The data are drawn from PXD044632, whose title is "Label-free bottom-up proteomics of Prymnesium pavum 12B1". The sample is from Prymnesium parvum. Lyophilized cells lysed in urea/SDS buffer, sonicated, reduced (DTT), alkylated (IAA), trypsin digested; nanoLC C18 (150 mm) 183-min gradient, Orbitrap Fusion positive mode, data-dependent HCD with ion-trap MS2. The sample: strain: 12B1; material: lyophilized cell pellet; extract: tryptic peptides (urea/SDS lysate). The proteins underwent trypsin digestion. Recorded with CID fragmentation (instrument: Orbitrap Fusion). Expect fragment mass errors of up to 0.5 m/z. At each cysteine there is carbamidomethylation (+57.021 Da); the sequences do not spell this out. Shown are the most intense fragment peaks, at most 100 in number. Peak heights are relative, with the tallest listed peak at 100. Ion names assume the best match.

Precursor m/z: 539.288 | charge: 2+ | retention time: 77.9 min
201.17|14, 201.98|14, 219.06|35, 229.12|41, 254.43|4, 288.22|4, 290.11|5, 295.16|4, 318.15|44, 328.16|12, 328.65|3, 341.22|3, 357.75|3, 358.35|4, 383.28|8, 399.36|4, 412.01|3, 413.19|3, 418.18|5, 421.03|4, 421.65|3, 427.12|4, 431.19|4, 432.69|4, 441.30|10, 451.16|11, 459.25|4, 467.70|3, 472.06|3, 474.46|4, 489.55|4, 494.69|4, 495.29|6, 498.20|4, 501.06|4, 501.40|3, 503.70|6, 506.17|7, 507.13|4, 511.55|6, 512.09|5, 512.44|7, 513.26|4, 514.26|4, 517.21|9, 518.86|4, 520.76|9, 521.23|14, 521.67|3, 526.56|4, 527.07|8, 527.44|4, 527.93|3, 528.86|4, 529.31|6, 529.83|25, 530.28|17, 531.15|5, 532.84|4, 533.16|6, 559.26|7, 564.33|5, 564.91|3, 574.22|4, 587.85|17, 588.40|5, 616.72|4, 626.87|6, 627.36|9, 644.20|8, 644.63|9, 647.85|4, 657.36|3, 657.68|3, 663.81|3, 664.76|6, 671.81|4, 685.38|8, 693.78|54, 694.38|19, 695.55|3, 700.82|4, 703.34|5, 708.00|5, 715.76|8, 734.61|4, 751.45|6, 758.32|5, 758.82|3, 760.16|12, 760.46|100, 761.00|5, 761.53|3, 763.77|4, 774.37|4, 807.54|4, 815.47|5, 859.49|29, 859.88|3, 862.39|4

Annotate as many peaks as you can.
y(3) = 451.16 | y(4) = 564.33 | y(6) = 760.46 | y(7) = 859.49 | b(2) = 219.06 | b(3) = 318.15 | b(6) = 627.36 | b(7) = 774.37 | b(2)-H2O = 201.17 | a(3) = 290.11 | p-H2O++ = 530.28

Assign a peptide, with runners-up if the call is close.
{"AM(ox)VPVLFER": "near certain, 99%"}

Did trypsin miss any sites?
It has none.

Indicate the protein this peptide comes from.
Importin N-terminal domain-containing protein (AB1Y20_006547, A0AB34J0Z6), residues 576 to 584.